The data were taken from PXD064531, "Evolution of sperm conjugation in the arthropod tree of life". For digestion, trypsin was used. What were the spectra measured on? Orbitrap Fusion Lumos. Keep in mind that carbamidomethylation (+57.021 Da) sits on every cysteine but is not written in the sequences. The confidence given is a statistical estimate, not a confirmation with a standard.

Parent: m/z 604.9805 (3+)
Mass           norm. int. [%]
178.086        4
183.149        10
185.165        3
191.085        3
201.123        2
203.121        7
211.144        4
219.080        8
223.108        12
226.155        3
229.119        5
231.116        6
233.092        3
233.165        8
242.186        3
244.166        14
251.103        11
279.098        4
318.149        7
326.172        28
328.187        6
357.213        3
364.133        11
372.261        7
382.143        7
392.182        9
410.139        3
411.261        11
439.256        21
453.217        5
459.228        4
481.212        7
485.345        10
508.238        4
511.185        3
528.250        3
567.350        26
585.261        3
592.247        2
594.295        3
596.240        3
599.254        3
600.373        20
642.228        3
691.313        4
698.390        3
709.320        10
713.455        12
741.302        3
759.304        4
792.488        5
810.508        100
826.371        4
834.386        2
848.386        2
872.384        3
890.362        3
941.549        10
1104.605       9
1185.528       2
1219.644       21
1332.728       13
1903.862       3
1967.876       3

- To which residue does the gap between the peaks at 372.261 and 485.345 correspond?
  The gap comes to 113.084. The residue that fits is leucine or isoleucine (L/I), residue mass 113.084.

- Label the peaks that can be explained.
  244.166 = y2, 372.261 = y3, 485.345 = y4, 600.373 = y5, 713.455 = y6, 810.508 = y7, 941.549 = y8, 1104.605 = y9, 1219.644 = y10, 1332.728 = y11, 251.103 = b2, 382.143 = b3, 481.212 = b4, 594.295 = b5, 709.320 = b6, 872.384 = b7, 226.155 = y2-H2O, 233.092 = b2-H2O, 364.133 = b3-H2O, 691.313 = b6-H2O, 223.108 = a2, 453.217 = a4, 183.149 = internal PI-CO, 191.085 = internal SM-CO, 201.123 = internal ID-CO, 203.121 = internal MV-CO, 211.144 = internal PI, 219.080 = internal SM, 229.119 = internal ID, 231.116 = internal MV, 242.186 = internal LK, 279.098 = internal DY, 318.149 = internal SMV, 326.172 = internal PID, 328.187 = internal VID, 357.213 = internal DLK, 392.182 = internal IDY, 410.139 = internal DYM, 439.256 = internal PIDL, 459.228 = internal MVID, 567.350 = internal PIDLK

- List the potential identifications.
    YSMVIDYMPIDLKPK [very high]